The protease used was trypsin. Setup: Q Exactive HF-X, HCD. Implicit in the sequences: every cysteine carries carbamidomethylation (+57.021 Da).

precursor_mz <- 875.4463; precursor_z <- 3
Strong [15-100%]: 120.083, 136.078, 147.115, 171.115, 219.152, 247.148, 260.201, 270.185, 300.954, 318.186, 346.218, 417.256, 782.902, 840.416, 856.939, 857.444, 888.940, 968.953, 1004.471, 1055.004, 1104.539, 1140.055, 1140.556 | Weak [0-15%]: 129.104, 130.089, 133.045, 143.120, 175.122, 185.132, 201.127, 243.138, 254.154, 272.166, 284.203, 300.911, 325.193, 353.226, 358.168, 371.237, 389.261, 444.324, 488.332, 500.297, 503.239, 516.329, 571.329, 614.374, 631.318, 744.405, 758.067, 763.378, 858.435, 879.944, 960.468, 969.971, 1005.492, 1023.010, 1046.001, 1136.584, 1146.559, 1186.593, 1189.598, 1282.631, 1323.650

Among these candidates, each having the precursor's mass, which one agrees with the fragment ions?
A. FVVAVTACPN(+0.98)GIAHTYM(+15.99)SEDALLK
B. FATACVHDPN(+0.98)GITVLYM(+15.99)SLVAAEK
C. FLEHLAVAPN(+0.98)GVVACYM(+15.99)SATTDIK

A = FVVAVTACPN(+0.98)GIAHTYM(+15.99)SEDALLK. Counting the matched b and y ions gives 15 for A, 1 for B and 2 for C.

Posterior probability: 98%
Peak identities: 147.115 (y1) | 260.201 (y2) | 444.324 (y4) | 1186.593 (y10) | 1323.650 (y11) | 782.902 (y14++) | 840.416 (y15++) | 888.940 (y16++) | 1004.471 (y18++) | 1055.004 (y19++) | 1104.539 (y20++) | 1140.055 (y21++) | 1189.598 (y22++) | 247.148 (b2) | 346.218 (b3) | 417.256 (b4) | 516.329 (b5) | 968.953 (b18++) | 129.104 (y1-H2O) | 130.089 (y1-NH3) | 856.939 (y16-CH4SO++) | 879.944 (y16-H2O++) | 1046.001 (y19-H2O++) | 219.152 (a2) | 389.261 (a4) | 488.332 (a5) | 143.120 (internal VA-CO) | 171.115 (internal VA) | 185.132 (internal IA) | 201.127 (internal VT) | 254.154 (internal AVT-H2O) | 270.185 (internal VVA) | 272.166 (internal AVT) | 371.237 (internal VAVT) | 120.083 (imm. F) | 133.045 (imm. C(cam)) | 136.078 (imm. Y) | 857.444 (y16-CH4SO++ isotope) | 1140.556 (y21++ isotope)